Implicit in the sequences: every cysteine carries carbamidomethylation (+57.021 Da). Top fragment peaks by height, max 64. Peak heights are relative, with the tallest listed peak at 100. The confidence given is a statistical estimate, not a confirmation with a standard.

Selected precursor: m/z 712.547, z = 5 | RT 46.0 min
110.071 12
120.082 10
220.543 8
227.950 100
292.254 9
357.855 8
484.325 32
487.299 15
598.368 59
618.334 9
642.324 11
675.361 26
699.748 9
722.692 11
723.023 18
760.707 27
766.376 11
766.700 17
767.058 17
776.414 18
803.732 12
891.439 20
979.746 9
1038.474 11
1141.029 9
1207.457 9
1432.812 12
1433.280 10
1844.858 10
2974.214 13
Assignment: HNLCGETEEEKIRVDILENQLM(+15.99)DTGMQLAR - 0.90
PTMs: oxidation on M22; Theoretical neutral mass: 3557.6913 Da; Matched intensity: 32%; Bond coverage: 8 of 29; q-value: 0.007; Order not shown by the fragments: H1-E18, Q20-L21, Q27-R30
What each peak is: 760.707 [b19+++] | 675.361 [y6+] | 891.439 [y8+] | 776.414 [y7+] | 723.023 [b18+++ iso1] | 487.299 [y4+] | 110.071 [immonium H] | 1038.474 [y9+] | 722.692 [b18+++] | 699.748 [prec-CH4SO^5] | 618.334 [y5+]

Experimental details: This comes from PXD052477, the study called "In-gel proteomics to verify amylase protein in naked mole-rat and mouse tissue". Species in the dataset: Mus musculus and Heterocephalus glaber. Sample conditions: extract: in-gel tryptic digest. The proteins were cleaved with trypsin. MS instrument: Orbitrap Exploris 480 | fragmentation: HCD.